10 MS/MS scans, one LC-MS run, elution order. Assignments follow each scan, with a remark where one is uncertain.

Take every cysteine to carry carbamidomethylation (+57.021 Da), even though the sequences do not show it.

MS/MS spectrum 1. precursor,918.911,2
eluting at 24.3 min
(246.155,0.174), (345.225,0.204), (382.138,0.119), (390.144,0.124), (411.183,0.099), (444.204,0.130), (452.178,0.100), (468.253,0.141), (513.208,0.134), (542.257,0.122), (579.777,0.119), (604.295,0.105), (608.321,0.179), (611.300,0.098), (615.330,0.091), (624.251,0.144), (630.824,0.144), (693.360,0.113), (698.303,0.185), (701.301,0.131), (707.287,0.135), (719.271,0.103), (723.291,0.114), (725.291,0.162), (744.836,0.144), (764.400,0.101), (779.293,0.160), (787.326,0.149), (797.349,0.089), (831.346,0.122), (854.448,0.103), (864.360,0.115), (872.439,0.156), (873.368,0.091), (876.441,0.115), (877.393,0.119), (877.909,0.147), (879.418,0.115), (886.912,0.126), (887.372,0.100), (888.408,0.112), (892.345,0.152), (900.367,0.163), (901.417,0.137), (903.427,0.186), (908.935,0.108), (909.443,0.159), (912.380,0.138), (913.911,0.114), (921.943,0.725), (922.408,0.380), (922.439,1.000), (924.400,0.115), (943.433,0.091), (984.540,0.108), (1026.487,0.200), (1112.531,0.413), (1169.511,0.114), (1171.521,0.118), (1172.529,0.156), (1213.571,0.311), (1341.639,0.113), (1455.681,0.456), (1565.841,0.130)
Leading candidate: AYM(ox)GGQTSSSSSQGFVAR
Reliability: 90%
Bond coverage: 7 of 17
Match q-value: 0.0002
Measured neutral mass: 1835.807 Da
Order taken from the database: A1-M3, S12-F15, A17-R18
Peak identities: 246.155 [y2]; 345.225 [y3]; 382.138 [b3]; 390.144 [int. M(ox)GGQ]; 624.251 [b6]; 707.287 [b7-H2O]; 725.291 [b7]; 764.400 [y7]; 886.912 [prec-CH4SO++]; 1112.531 [y11]; 1213.571 [y12]; 1341.639 [y13]; 1455.681 [y15]

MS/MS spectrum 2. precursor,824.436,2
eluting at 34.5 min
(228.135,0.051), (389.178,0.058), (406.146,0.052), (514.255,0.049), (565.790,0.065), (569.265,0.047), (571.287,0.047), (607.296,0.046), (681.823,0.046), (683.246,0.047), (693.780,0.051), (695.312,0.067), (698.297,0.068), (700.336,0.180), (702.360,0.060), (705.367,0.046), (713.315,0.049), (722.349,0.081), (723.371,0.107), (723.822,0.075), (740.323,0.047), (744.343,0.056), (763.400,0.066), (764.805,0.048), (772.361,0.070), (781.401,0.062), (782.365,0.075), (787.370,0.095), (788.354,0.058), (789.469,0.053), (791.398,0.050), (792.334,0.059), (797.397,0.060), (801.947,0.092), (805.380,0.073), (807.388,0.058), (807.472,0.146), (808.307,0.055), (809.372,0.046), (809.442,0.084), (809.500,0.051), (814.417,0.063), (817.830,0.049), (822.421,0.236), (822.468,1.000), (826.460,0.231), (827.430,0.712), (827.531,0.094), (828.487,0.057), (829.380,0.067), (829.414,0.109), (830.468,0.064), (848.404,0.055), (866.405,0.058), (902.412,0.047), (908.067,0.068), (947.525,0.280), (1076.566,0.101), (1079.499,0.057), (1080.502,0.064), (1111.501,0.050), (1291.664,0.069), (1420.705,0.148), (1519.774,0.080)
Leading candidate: KVESGAEPFINSTLR
Reliability: 90%
Bond coverage: 5 of 14
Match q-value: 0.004
Measured neutral mass: 1646.857 Da
Order taken from the database: S4-A6, P8-R15
Peak identities: 565.790 [y10-NH3++]; 947.525 [y8]; 1076.566 [y9]; 1291.664 [y12]; 1420.705 [y13]; 1519.774 [y14]

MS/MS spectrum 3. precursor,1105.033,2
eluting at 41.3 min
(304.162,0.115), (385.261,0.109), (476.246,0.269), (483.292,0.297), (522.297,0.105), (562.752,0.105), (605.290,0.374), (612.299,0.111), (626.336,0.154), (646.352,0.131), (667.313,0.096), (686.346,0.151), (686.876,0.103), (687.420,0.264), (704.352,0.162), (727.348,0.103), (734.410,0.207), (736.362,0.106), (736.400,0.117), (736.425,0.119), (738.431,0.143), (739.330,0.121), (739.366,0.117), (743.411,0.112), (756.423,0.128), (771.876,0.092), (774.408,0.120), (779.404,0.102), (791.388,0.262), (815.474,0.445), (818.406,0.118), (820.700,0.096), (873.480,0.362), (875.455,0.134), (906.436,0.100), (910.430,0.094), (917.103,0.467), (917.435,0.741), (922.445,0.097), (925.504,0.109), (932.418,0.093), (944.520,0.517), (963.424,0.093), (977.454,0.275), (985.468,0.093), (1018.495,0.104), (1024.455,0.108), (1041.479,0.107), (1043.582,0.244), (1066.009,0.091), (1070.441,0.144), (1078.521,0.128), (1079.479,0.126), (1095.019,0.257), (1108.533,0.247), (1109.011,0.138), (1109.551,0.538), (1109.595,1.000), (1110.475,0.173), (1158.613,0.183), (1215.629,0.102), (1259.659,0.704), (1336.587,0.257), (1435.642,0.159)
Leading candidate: ALVAQYQVEETGESVETAER
Reliability: 99%
Bond coverage: 10 of 19
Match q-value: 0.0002
Measured neutral mass: 2208.051 Da
Order taken from the database: A1-Q5, E9-T11, G12-E13, T17-A18, E19-R20
Peak identities: 304.162 [y2]; 476.246 [y4]; 483.292 [b5]; 605.290 [y5]; 646.352 [b6]; 686.346 [y6-H2O]; 704.352 [y6]; 774.408 [b7]; 791.388 [y7]; 873.480 [b8]; 977.454 [y9]; 1336.587 [y12]; 1435.642 [y13]

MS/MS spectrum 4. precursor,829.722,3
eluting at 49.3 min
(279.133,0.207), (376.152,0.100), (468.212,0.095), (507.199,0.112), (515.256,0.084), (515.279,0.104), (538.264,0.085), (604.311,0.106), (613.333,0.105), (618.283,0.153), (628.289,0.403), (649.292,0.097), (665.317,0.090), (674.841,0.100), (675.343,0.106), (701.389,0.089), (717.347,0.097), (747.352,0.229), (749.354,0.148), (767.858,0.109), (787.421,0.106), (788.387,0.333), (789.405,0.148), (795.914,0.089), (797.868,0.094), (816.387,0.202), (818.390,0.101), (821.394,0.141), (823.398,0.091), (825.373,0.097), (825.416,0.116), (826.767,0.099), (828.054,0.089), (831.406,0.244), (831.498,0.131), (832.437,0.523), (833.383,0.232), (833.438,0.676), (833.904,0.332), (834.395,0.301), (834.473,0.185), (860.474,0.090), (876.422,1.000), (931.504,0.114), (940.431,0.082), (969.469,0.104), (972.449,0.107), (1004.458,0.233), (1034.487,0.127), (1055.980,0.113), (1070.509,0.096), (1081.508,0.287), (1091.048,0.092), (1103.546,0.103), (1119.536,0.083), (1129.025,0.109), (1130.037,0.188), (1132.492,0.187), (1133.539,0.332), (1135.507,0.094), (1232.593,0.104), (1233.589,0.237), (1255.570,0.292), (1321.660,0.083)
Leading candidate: SKPASAAGTQGFEPWGFETESFR
Reliability: 90%
Bond coverage: 6 of 22
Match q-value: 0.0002
Measured neutral mass: 2486.144 Da
Order taken from the database: S1-A7, G8-F12, G16-T19, E20-R23
Peak identities: 538.264 [y4]; 613.333 [b7]; 628.289 [y10++]; 665.317 [b14++]; 749.354 [b15-H2O++]; 972.449 [y8]; 1103.546 [b12]; 1232.593 [b13]; 1255.570 [y10]

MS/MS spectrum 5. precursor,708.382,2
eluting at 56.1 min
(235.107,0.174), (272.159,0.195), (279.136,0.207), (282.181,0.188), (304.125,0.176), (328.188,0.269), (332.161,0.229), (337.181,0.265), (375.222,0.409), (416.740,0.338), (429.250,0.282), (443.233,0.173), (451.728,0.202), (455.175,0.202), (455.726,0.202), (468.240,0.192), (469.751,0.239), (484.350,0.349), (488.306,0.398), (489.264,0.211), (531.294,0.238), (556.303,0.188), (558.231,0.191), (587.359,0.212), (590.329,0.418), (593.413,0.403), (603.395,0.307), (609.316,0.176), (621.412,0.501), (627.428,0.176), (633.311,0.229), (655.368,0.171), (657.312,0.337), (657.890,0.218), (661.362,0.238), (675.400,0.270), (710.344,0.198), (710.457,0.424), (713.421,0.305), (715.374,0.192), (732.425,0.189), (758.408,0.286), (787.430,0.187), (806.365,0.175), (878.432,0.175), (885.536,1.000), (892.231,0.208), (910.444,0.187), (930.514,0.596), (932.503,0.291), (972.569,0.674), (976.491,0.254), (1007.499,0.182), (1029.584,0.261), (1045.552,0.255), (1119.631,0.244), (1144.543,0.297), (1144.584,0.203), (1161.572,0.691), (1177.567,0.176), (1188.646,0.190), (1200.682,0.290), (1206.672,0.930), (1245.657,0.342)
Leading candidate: GITDVDVEVILDK
Reliability: 90%
Bond coverage: 6 of 12
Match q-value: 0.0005
Measured neutral mass: 1414.749 Da
Order taken from the database: G1-I2, D6-V9, L11-K13
Peak identities: 272.159 [b3]; 375.222 [y3]; 468.240 [b5-H2O]; 488.306 [y4]; 910.444 [b9-H2O]; 930.514 [y8]; 1029.584 [y9]; 1245.657 [y11]

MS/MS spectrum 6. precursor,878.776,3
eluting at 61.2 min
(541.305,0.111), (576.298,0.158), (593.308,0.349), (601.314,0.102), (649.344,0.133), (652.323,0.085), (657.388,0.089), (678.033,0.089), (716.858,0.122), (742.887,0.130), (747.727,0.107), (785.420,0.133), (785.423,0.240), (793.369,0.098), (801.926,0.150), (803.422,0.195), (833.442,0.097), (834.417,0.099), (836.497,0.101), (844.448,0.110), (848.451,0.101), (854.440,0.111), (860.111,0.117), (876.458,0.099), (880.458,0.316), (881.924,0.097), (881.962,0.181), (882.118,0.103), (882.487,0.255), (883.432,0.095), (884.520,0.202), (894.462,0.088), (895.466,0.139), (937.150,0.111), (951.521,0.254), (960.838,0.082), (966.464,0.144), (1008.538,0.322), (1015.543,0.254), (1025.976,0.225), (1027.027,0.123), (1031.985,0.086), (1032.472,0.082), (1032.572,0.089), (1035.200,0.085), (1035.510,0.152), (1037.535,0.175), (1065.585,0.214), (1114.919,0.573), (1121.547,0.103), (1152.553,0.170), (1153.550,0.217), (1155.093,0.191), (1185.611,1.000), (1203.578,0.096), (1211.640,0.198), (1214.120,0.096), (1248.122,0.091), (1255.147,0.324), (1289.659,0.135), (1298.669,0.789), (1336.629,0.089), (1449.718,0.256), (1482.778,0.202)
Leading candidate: SFRPDLYSWPSLPDGINIEQTAK
Reliability: 90%
Bond coverage: 6 of 22
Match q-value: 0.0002
Measured neutral mass: 2633.306 Da
Order taken from the database: S1-S8, P10-S11, P13-I16, N17-I18, E19-K23
Peak identities: 576.298 [y5]; 593.308 [y11++]; 785.420 [y7-H2O]; 803.422 [y7]; 966.464 [b8]; 1152.553 [b9]; 1153.550 [b9 isotope]; 1185.611 [y11]; 1336.629 [b11]; 1449.718 [b12]; 1482.778 [y14]

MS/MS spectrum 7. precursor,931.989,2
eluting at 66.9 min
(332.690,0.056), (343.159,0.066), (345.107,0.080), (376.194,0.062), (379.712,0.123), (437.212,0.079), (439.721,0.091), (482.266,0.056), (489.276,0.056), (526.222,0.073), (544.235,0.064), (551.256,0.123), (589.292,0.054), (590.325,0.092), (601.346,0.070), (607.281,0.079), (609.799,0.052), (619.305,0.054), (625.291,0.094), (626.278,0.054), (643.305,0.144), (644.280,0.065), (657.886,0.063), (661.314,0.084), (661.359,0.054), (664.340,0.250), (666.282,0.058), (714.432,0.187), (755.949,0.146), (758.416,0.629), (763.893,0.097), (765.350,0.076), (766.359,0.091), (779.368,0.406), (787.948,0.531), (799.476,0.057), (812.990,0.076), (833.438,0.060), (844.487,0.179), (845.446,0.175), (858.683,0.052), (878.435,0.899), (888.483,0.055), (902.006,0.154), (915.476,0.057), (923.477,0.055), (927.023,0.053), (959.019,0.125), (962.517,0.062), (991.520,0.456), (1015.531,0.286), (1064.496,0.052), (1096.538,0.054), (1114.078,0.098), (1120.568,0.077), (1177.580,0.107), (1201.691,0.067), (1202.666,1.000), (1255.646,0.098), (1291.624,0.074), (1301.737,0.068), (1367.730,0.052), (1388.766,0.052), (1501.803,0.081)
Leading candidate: SSSVNSVPLILDIEDFK
Reliability: 90%
Bond coverage: 5 of 16
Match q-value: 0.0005
Measured neutral mass: 1861.963 Da
Order taken from the database: S2-N5, P8-L11, D12-K17
Peak identities: 343.159 [b4-H2O]; 544.235 [b6-H2O]; 643.305 [b7-H2O]; 644.280 [b7-NH3]; 661.314 [b7]; 766.359 [y6]; 888.483 [y16++]; 923.477 [prec-NH3++]; 1202.666 [y10]; 1301.737 [y11]; 1388.766 [y12]

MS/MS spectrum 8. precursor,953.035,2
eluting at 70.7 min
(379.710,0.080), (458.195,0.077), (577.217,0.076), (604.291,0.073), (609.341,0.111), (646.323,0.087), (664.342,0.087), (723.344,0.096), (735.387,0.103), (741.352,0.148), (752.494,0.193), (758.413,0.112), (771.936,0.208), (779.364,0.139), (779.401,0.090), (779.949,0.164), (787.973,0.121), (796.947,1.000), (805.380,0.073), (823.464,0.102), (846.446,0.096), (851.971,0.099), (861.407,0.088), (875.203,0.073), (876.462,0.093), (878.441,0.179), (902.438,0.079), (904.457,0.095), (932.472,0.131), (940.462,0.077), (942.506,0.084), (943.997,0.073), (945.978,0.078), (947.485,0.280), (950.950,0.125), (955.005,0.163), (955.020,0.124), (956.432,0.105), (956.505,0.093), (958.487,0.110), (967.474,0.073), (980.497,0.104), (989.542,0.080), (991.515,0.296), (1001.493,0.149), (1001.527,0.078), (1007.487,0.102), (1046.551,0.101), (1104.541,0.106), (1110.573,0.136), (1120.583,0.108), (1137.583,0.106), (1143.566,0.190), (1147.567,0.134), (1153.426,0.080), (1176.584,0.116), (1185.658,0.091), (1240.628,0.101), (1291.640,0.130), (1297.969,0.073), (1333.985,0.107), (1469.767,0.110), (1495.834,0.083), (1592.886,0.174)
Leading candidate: ALQPPDALAVENAIELLK
Reliability: 60%
Measured neutral mass: 1904.055 Da
Peak identities: 796.947 [y15++]; 851.971 [y16-H2O++]; 1495.834 [y14]; 1592.886 [y15]

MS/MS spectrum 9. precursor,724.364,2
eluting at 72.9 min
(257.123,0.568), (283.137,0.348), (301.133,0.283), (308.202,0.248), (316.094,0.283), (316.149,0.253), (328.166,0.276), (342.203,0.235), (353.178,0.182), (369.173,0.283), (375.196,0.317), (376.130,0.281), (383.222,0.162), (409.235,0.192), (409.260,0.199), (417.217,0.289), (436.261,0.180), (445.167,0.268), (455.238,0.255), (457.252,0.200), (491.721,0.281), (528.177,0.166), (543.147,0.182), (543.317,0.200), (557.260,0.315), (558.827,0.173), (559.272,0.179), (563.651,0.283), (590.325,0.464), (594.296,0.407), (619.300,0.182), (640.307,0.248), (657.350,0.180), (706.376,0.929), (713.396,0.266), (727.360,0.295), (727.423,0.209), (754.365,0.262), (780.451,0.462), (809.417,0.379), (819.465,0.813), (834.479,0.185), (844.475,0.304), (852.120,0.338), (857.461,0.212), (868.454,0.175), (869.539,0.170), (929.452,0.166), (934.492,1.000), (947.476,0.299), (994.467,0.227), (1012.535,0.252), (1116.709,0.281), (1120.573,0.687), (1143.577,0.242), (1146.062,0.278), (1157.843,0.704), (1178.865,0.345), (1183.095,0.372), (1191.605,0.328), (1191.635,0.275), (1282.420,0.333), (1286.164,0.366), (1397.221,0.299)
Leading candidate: ANAAWDILSDLMK
Reliability: 90%
Bond coverage: 5 of 12
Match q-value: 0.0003
Measured neutral mass: 1446.713 Da
Order taken from the database: A1-A3, L8-K13
Peak identities: 257.123 [b3]; 316.149 [int. LSD]; 328.166 [b4]; 342.203 [int. DIL]; 706.376 [y6]; 819.465 [y7]; 934.492 [y8]; 1120.573 [y9]; 1191.605 [y10]

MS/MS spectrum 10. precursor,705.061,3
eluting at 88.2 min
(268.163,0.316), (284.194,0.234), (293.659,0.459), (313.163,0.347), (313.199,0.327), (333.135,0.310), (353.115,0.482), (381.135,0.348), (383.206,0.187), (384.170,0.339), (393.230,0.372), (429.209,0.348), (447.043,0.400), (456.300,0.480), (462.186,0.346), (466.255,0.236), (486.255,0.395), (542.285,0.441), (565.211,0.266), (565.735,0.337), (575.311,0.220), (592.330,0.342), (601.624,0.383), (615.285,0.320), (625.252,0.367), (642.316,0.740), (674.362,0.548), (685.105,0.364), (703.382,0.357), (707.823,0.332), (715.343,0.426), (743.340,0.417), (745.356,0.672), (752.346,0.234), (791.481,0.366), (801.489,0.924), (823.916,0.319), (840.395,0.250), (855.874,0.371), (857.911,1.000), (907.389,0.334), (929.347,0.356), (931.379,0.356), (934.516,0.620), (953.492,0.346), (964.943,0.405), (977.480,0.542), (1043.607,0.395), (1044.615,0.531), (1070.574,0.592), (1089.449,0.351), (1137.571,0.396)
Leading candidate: QATDETLVLVLETLQQAIK
Reliability: 60%
Measured neutral mass: 2112.161 Da
Peak identities: 801.489 [y7]; 840.395 [b8-H2O]; 953.492 [b9-H2O]; 1043.607 [y9]; 1070.574 [b10]

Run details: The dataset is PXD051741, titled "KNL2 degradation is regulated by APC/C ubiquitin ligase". Material from Arabidopsis thaliana was analysed. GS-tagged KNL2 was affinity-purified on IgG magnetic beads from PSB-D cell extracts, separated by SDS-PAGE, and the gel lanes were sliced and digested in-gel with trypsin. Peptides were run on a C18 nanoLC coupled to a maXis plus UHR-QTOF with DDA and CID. Experimental condition: extract: IgG bead affinity purification, in-gel tryptic digest. Proteins were digested with trypsin. Instrument: maXis.